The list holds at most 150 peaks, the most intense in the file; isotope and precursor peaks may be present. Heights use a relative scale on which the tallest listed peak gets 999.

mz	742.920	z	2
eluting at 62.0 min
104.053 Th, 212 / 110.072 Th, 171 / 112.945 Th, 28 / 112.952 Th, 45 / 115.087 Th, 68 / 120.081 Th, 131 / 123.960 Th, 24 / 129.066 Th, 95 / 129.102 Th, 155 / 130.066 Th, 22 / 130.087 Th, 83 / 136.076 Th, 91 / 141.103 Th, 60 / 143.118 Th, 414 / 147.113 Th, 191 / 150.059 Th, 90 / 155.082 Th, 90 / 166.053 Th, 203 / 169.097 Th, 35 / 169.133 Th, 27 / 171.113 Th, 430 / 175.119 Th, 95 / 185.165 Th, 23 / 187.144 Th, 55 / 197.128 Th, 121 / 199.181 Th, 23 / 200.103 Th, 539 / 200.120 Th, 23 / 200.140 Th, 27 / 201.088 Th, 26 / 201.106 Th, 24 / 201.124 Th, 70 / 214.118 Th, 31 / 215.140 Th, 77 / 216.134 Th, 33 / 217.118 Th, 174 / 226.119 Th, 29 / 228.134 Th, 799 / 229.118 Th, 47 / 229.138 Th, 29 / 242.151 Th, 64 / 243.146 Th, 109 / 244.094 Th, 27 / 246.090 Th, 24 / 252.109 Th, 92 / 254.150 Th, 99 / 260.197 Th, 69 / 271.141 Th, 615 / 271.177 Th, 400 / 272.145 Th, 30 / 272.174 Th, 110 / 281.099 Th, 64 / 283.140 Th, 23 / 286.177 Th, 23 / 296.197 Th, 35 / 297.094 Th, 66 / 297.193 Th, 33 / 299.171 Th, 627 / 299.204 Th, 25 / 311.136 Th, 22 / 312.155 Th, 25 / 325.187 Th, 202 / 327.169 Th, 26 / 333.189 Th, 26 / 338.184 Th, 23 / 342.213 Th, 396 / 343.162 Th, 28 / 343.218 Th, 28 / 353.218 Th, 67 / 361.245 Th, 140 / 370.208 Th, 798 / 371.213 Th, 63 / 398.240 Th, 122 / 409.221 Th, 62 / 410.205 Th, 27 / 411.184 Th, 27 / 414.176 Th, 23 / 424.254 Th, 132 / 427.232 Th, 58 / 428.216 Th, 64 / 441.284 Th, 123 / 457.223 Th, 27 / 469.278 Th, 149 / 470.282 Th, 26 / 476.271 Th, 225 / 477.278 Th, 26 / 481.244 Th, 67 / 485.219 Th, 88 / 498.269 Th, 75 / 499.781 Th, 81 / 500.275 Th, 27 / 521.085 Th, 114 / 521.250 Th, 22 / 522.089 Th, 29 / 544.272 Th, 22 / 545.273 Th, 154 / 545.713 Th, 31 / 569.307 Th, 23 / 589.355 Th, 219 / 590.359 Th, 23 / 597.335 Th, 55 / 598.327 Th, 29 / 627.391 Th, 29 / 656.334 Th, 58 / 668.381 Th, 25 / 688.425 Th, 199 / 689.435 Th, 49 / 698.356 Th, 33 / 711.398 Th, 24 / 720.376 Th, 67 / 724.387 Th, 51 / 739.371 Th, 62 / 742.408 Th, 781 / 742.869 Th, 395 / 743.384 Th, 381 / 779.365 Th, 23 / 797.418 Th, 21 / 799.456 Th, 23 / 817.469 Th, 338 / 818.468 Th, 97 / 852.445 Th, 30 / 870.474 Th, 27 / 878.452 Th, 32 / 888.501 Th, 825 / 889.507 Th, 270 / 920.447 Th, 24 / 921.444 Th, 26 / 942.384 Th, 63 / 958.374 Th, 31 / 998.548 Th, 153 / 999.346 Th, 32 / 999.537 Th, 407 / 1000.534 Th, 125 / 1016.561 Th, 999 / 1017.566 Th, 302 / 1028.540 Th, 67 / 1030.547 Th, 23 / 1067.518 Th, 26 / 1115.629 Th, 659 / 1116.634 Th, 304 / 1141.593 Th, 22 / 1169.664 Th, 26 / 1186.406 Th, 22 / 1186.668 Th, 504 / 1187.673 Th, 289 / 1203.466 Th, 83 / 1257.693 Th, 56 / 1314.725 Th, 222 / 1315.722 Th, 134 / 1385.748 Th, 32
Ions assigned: 147.113 [y1] | 260.197 [y2] | 361.245 [y3] | 476.271 [y4] | 589.355 [y5] | 688.425 [y6] | 817.469 [y7] | 888.501 [y8] | 1016.561 [y9] | 1115.629 [y10] | 1186.668 [y11] | 1257.693 [y12] | 1314.725 [y13] | 171.113 [b2] | 228.134 [b3] | 299.171 [b4] | 370.208 [b5] | 469.278 [b6] | 597.335 [b7] | 797.418 [b9] | 129.102 [y1-18] | 130.087 [y1-17] | 799.456 [y7-18] | 998.548 [y9-18] | 999.537 [y9-17] | 499.781 [y9-18^2] | 500.275 [y9-17^2] | 143.118 [a2] | 200.140 [a3] | 271.177 [a4] | 342.213 [a5] | 441.284 [a6] | 129.066 [int(AG)] | 187.144 [int(TI-28)] | 197.128 [int(TI-18)] | 200.103 [int(QA)] | 201.088 [int(AE)] | 201.124 [int(EV-28)] | 215.140 [int(TI)] | 229.118 [int(EV)] | 242.151 [int(AAV)] | 271.141 [int(AGAA)] | 428.216 [int(VQAE)] | 229.138 [b3 13C] | 272.145 [int(AGAA) 13C] | 343.218 [a5 13C] | 371.213 [b5 13C] | 470.282 [b6 13C] | 477.278 [y4 13C] | 590.359 [y5 13C] | 818.468 [y7 13C] | 889.507 [y8 13C] | 1000.534 [y9-17 13C] | 1017.566 [y9 13C] | 1116.634 [y10 13C] | 1187.673 [y11 13C] | 1315.722 [y13 13C]
Putative peptide: VAGAAVQAEVIDTIK
Confidence: 99%
Modified residues: none; Chemical formula: C65H113N17O22; Monoisotopic mass: 1483.8246 Da; Intensity explained: 67%; Backbone bonds with an ion: 13 of 14; From protein: Large ribosomal subunit protein bL21 (rplU, A1B9H5); Position in protein: 50-64

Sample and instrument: The specimen is from Paracoccus denitrificans SD1. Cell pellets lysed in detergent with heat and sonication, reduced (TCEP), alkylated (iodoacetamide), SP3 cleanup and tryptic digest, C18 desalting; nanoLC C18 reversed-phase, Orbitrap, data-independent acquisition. Experimental condition: material: cells. Enzymatic digestion was performed using trypsin. For these measurements the instrument was Orbitrap Exploris 480 and fragmentation was done by HCD.